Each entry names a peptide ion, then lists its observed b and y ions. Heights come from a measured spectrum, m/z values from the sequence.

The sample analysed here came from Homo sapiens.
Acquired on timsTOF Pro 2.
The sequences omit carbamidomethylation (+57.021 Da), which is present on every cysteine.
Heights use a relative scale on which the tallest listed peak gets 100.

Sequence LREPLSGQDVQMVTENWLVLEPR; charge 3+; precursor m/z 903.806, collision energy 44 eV
272.172 (75) = y2
401.214 (63) = y3
514.298 (41) = y4
609.372 (72) = b5
612.323 (64) = b11++
613.367 (57) = y5
677.843 (65) = b12++
696.404 (72) = b6
726.451 (44) = y6
727.377 (56) = b13++
881.484 (23) = b8
912.530 (24) = y7
996.511 (32) = b9
1026.573 (47) = y8
1095.579 (100) = b10
1155.616 (47) = y9
1219.623 (73) = b21++
1223.638 (37) = b11
1354.678 (38) = b12

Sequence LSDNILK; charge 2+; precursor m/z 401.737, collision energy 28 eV
260.197 (46) = y2
373.281 (61) = y3
430.193 (29) = b4
487.324 (21) = y4
543.277 (50) = b5
602.351 (27) = y5
656.361 (90) = b6
689.383 (100) = y6

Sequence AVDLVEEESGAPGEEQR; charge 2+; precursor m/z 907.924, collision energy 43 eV
715.337 (48) = y6
756.377 (32) = b7
786.374 (100) = y7
843.396 (25) = y8
885.420 (19) = b8
930.428 (53) = y9
972.452 (30) = b9
1100.511 (45) = b11
1188.513 (38) = y11
1640.729 (8) = b16

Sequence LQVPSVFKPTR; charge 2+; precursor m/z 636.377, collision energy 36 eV
242.150 (71) = b2
373.219 (46) = y3
438.271 (65) = b4
501.314 (100) = y4
648.383 (70) = y5
747.451 (9) = y6
834.483 (48) = y7
931.536 (86) = y8
1030.604 (54) = y9

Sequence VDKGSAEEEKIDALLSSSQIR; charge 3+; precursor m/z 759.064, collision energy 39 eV
244.129 (69) = b5++
395.725 (66) = y7++
400.219 (62) = b4
416.262 (11) = y3
537.259 (75) = b10++
558.288 (52) = b6
590.326 (49) = y5
593.801 (97) = b11++
651.315 (70) = b12++
665.888 (53) = y12++
677.358 (85) = y6
686.833 (76) = b13++
687.331 (37) = b7
743.375 (76) = b14++
790.442 (100) = y7
799.917 (44) = b15++
816.373 (55) = b8
843.433 (51) = b16++
859.452 (52) = y15++
903.526 (53) = y8
938.487 (51) = y17++
945.416 (47) = b9
966.997 (83) = y18++
974.563 (57) = y9
1031.045 (42) = y19++
1051.037 (78) = b20++
1073.511 (68) = b10
1089.590 (28) = y10
1202.674 (59) = y11
1301.622 (46) = b12
1372.659 (53) = b13
1485.743 (44) = b14

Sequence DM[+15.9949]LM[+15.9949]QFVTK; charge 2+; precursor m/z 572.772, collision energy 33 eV
248.160 (100) = y2
263.070 (68) = b2
347.229 (57) = y3
376.154 (53) = b3
494.297 (72) = y4
523.189 (55) = b4
622.356 (52) = y5
651.248 (60) = b5
769.391 (82) = y6
798.316 (66) = b6
882.475 (49) = y7
897.384 (25) = b7

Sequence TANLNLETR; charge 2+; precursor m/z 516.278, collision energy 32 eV
276.167 (25) = y2
287.135 (31) = b3
405.209 (51) = y3
518.293 (35) = y4
632.336 (100) = y5
745.420 (49) = y6
857.436 (67) = b8
859.463 (95) = y7
930.500 (35) = y8